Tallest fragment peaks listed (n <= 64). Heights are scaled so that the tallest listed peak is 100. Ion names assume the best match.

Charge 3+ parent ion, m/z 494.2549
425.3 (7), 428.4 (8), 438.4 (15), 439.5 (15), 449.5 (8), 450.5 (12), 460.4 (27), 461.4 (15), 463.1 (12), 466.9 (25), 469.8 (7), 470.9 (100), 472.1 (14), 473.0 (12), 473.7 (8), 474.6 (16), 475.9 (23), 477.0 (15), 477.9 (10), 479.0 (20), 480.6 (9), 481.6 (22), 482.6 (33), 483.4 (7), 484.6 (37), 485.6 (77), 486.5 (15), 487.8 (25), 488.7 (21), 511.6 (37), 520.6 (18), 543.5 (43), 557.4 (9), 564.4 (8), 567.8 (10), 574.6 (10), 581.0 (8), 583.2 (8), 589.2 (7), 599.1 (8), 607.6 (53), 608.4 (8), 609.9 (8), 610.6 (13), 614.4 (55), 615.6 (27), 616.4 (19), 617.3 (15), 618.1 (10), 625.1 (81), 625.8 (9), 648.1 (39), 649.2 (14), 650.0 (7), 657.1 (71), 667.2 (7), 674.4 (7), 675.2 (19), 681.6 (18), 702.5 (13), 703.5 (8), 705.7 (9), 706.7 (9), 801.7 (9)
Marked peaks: 460.4 [y4]; 450.5 [y8++]; 485.6 [y9++]; 543.5 [y10++]; 607.6 [y11++]; 657.1 [y12++]; 470.9 [y13+++]; 511.6 [b10++]
Peptide: APVQDAPARDPTSR
Confidence in the match: near certain, 99%
Modifications: none
Elemental formula: C61H101N21O22
Mass error: -0.1 ppm
Share of listed intensity explained: 32%
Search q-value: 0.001
From protein: Exocyst complex component SEC5 (SELMODRAFT_267231, D8RD25)
Observed mass: 1479.743 Da
Order not fixed by the main ion series: P7-D10, P11-R14

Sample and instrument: Derived from Selaginella moellendorffii. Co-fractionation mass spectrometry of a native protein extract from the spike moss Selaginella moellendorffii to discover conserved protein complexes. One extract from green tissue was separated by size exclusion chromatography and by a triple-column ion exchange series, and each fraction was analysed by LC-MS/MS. Sample conditions: run type: fraction series; material: green tissue; extract: native protein extract, size exclusion chromatography; fraction: SEC fraction 06. Peptides were produced with trypsin as the protease. The measurements were made on Orbitrap Fusion Lumos. Expect fragment mass errors of up to 0.5 m/z.